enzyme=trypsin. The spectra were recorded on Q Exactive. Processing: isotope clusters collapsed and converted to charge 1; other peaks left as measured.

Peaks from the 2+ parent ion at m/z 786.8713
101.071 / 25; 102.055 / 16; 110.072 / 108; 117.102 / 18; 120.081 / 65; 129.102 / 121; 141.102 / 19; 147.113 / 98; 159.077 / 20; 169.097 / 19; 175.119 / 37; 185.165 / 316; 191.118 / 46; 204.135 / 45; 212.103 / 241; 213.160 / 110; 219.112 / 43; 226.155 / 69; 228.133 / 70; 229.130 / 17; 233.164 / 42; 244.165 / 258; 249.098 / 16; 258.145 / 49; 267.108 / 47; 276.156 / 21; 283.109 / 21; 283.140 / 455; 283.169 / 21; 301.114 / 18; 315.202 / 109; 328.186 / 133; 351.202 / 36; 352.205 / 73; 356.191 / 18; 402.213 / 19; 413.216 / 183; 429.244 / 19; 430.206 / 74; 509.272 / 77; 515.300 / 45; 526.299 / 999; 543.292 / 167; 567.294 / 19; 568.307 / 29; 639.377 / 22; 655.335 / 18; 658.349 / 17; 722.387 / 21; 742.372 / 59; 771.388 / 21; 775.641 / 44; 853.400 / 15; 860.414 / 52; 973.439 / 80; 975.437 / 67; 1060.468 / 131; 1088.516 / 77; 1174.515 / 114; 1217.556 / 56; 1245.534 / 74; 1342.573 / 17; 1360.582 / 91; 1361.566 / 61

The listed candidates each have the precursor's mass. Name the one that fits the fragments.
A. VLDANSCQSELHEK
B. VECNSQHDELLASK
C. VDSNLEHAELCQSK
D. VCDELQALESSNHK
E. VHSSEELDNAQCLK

Best fit: A

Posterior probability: 99%
Ions assigned: Q immonium (101.071) | E immonium (102.055) | H immonium (110.072) | y1-H2O+ (129.102) | y1+ (147.113) | a2+ (185.165) | b2+ (213.160) | internal-HE-H2O (249.098) | y2-H2O+ (258.145) | internal-HE (267.108) | y2+ (276.156) | internal-DAN (301.114) | b3+ (328.186) | y3+ (413.216) | y4-NH3+ (509.272) | y4+ (526.299) | y5+ (655.335) | y6+ (742.372) | y7-NH3+ (853.400) | y8+ (973.439) | y9+ (1060.468) | y10+ (1174.515) | y11+ (1245.534) | y12-H2O+ (1342.573) | y12+ (1360.582)